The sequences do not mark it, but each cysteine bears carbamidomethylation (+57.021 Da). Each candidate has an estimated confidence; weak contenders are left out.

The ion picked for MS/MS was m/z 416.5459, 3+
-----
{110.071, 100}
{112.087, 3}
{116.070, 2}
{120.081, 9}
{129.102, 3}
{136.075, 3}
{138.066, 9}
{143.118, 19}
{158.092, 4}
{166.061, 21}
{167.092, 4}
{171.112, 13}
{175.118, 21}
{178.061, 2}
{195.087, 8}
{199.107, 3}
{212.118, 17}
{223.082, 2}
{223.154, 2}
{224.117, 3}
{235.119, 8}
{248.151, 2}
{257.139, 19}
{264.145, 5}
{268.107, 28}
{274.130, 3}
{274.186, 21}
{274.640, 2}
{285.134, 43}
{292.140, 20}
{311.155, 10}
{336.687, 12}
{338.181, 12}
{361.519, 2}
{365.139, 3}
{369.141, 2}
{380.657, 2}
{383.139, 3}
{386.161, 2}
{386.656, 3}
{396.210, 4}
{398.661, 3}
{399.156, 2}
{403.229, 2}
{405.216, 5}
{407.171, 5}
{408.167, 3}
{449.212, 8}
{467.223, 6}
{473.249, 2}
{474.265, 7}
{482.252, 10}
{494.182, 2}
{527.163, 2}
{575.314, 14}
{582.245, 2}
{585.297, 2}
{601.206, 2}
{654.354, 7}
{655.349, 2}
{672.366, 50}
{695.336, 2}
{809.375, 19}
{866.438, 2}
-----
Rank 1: FHPGHPTAEVR
Chance of being right: 0.99
PTMs: none
Elemental formula: C56H82N18O15
Calculated monoisotopic mass: 1246.6207 Da
Mass error: -3.9 ppm
Matched intensity: 64%
Backbone bonds with an ion: 9 of 10
From protein: Apolipoprotein B-100 (apoba, A0A1S3SQ44)
Fragment assignments: 110.071 imm(H); 112.087 imm(R-NH3); 120.081 imm(F); 158.092 y1-NH3; 167.092 internal GH-CO; 171.112 internal PT-CO; 175.118 y1; 195.087 internal GH; 199.107 internal PT; 235.119 internal HP; 257.139 a2; 274.186 y2; 285.134 b2; 292.140 internal HPG; 336.687 y6 2+; 396.210 y7-H2O 2+; 403.229 y3; 405.216 y7 2+; 473.249 y9-H2O 2+; 474.265 y4; 482.252 y9 2+; 575.314 y5; 654.354 y6-H2O; 672.366 y6; 866.438 y8

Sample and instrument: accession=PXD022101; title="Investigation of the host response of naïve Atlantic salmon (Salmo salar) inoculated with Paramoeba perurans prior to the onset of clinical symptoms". The sample was prepared from Salmo salar. The sample: material: blood serum. The proteins were cleaved with trypsin. These are HCD spectra acquired on Q Exactive.